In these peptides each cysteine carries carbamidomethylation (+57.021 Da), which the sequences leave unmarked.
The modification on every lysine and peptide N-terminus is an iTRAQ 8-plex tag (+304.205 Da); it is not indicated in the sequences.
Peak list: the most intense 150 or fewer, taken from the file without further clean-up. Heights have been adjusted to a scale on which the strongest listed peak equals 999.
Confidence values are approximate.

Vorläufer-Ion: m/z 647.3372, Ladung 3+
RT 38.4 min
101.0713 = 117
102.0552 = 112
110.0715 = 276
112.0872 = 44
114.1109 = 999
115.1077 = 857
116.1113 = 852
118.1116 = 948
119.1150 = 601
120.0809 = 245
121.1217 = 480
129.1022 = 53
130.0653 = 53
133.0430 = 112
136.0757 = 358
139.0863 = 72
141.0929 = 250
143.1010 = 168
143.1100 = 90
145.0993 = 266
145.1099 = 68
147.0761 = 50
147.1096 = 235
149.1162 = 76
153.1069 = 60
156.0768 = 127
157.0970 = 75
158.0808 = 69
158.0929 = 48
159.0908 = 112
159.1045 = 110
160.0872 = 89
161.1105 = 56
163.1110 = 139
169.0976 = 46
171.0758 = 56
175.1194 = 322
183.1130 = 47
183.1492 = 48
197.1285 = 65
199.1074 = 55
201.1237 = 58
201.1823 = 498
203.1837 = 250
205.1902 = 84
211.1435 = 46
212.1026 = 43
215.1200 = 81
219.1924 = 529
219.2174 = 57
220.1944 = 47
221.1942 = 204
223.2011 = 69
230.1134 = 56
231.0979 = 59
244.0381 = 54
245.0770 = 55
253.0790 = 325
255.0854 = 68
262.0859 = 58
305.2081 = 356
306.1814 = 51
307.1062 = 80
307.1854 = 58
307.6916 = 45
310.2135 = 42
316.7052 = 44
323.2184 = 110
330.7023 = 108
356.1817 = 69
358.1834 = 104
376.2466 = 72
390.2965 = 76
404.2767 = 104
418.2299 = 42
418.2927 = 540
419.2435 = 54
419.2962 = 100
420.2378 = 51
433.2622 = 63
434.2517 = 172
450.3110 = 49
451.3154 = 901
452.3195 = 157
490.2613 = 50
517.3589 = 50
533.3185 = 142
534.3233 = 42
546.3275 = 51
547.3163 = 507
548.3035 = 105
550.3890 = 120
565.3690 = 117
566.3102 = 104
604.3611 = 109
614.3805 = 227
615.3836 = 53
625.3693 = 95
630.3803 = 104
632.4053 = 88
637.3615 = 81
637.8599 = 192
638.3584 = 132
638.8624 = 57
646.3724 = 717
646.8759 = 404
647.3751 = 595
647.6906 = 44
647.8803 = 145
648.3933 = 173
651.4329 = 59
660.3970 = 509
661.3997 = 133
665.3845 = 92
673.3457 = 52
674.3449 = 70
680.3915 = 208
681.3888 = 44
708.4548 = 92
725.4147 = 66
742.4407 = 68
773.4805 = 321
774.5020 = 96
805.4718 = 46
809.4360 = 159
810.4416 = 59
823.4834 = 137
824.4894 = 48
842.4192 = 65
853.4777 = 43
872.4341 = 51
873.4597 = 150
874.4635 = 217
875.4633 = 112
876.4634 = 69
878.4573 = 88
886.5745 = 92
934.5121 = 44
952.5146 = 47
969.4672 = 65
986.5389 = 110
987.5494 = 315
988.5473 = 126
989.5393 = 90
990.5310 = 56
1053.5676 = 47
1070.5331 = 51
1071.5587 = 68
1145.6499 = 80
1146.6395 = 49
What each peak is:
m/z 451.3154: y1 +K
m/z 614.3805: y2 +Y
m/z 307.6916: y2^2
m/z 742.4407: y3 +Q
m/z 418.2927: b1 +L
m/z 565.3690: b2 +F
m/z 680.3915: b3 +D
m/z 809.4360: b4 +E
m/z 969.4672: b5 +C
m/z 725.4147: y3-17
m/z 853.4777: y4-17
m/z 390.2965: a1
m/z 101.0713: imm(Q)
m/z 102.0552: imm(E)
m/z 133.0430: imm(C(cam))
m/z 136.0757: imm(Y)
m/z 114.1109: reporter ion
m/z 115.1077: reporter ion
m/z 116.1113: reporter ion
m/z 118.1116: reporter ion
m/z 119.1150: reporter ion
m/z 121.1217: reporter ion
m/z 419.2962: b1+i
m/z 452.3195: y1+i
m/z 615.3836: y2+i
m/z 681.3888: b3+i
m/z 810.4416: b4+i
Interpretation: LFDECTQQYK (prob. 0.99)
Mods: only the fixed ones; Molecular formula: C72[13C]14H134N20[15N]2O26S; Error: -3.8 ppm; Share of listed intensity explained: 35%; Backbone bonds with an ion: 8 of 9; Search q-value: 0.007; Protein match: Serine/threonine protein phosphatase 2A regulatory subunit (C7M84_003906, A0A3R7P7A1); Location: 411-420; Precursor neutral mass: 1938.990 Da; Stretches of unproven order: T6-Q7

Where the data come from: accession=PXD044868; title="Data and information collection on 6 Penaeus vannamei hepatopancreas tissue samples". The biological material was derived from Penaeus vannamei. The sample: material: hepatopancreas; treatment: white spot syndrome virus infection; time: 12 h post infection. The digest was prepared with trypsin. Measurements were performed with Q Exactive HF as the instrument.